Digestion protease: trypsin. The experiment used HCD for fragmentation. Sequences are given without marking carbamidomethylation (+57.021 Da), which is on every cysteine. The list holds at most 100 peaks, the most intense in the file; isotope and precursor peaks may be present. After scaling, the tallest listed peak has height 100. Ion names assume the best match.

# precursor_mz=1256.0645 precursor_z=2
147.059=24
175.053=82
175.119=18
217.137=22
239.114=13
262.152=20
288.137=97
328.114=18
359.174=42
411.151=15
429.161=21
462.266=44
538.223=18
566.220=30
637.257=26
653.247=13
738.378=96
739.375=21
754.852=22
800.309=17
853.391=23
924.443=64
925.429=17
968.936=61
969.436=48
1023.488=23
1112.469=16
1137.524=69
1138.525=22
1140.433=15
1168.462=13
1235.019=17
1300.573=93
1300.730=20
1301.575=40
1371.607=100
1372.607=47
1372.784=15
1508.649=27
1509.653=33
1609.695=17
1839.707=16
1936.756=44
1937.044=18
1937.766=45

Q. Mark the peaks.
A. y1+ +R 175.12, y2+ +S 262.15, y4+ +SL 462.27, y6+ +FE 738.38, y8+ +AD 924.44, y13++ 754.85, y17++ 968.94, b1+ +[Carbamyl]-M 175.05, b2+ +I 288.14, b3+ +A 359.17, a1+ 147.06, TH internal 239.11, DPD internal 328.11, TDPD internal 429.16, PDDTH internal 566.22, PDDTHA internal 637.26, y6+ isotope 739.38, y17++ isotope 969.44

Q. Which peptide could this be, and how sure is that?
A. {"[Carbamyl]-MIATDPDDTHAYNVADFESLSR": "confident, 99%"}